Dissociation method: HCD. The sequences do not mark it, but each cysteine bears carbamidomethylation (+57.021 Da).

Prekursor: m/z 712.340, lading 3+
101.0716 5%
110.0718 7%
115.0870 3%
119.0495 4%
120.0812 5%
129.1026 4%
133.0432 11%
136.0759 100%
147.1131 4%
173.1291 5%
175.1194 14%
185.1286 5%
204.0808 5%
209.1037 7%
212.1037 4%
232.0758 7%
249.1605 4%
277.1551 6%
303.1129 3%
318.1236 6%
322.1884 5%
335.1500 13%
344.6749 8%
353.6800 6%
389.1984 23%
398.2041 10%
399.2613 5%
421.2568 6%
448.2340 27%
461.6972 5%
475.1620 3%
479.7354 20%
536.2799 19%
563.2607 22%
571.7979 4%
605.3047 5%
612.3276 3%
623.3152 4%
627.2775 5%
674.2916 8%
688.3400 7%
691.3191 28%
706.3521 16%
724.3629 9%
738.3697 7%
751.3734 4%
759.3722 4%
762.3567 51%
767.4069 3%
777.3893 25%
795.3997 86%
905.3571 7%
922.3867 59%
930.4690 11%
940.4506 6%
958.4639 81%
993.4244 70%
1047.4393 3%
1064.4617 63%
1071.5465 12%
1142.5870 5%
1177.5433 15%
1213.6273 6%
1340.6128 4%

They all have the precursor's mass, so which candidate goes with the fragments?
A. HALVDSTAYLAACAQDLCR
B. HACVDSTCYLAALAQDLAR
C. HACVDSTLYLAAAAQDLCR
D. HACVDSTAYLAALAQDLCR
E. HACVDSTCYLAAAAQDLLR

A, HALVDSTAYLAACAQDLCR. Matched b and y ions: 26 for A, 2 for B, 8 for C, 7 for D and 2 for E.

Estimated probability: 0.99
Matched peaks: y1 175.12 | y2 335.15 | y3 448.23 | y4 563.26 | y5 691.32 | y6 762.36 | y7 922.39 | y7^2 461.70 | y8 993.42 | y9 1064.46 | y10 1177.54 | y11 1340.61 | b2 209.10 | b3 322.19 | b4 421.26 | b5 536.28 | b6 623.32 | b7 724.36 | b8 795.40 | b8^2 398.20 | b9 958.46 | b9^2 479.74 | b10 1071.55 | b11 1142.59 | b11^2 571.80 | b12 1213.63 | y2-NH3 318.12 | y5-NH3 674.29 | y7-NH3 905.36 | y9-NH3 1047.44 | b6-H2O 605.30 | b7-H2O 706.35 | b7-H2O^2 353.68 | b8-H2O 777.39 | b8-H2O^2 389.20 | b9-H2O 940.45 | a8 767.41 | a9 930.47 | internal AL 185.13 | internal AC-CO 204.08 | internal AC 232.08 | internal YL-CO 249.16 | internal YL 277.16 | internal AAC 303.11 | internal CAQD 475.16 | imm Q 101.07 | imm H 110.07 | imm C(cam) 133.04 | imm Y 136.08